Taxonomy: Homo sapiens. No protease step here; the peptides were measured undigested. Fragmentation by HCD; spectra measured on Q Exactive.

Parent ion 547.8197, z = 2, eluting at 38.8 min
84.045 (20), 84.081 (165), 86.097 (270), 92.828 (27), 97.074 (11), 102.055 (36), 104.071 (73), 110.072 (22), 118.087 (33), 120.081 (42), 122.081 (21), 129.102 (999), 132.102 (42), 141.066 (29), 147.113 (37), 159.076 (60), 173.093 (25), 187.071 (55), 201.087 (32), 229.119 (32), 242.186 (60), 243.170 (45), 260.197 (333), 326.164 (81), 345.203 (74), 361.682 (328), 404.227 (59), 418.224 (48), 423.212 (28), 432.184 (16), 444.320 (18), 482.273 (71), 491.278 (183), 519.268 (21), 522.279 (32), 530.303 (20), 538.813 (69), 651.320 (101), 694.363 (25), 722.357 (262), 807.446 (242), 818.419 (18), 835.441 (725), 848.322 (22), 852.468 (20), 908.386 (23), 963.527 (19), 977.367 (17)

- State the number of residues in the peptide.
  Number of residues: 9.

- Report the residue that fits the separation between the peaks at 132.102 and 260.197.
  The spacing of 128.095 matches lysine (K), whose residue mass is 128.095.

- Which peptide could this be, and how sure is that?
  REHVEAIKI 99%

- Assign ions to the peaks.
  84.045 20 immonium E-18
84.081 165 immonium K-17
86.097 270 immonium L/I
92.828 27 none
97.074 11 none
102.055 36 immonium E
104.071 73 none
110.072 22 immonium H
118.087 33 none
120.081 42 none
122.081 21 none
129.102 999 none
132.102 42 y1
141.066 29 none
147.113 37 none
159.076 60 none
173.093 25 int(EA-28)
187.071 55 none
201.087 32 int(EA)
229.119 32 int(VE)
242.186 60 y2-18
243.170 45 y2-17
260.197 333 y2
326.164 81 b5(2+)
345.203 74 none
361.682 328 b6(2+)
404.227 59 none
418.224 48 b7(2+)
423.212 28 b3
432.184 16 none
444.320 18 y4
482.273 71 b8(2+)
491.278 183 none
519.268 21 none
522.279 32 b4
530.303 20 none
538.813 69 p-18(2+)
651.320 101 b5
694.363 25 a6
722.357 262 b6
807.446 242 a7
818.419 18 b7-17
835.441 725 b7
848.322 22 none
852.468 20 none
908.386 23 none
963.527 19 none
977.367 17 none

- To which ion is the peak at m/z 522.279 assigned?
  m/z 522.279 is due to b4, that is, the first 4 residues (REHV), charge 1+.

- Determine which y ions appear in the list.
  y1, y2 and y4.

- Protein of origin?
  Outer kinetochore KNL1 complex subunit ZWINT (ZWINT, O95229), residues 104 to 112.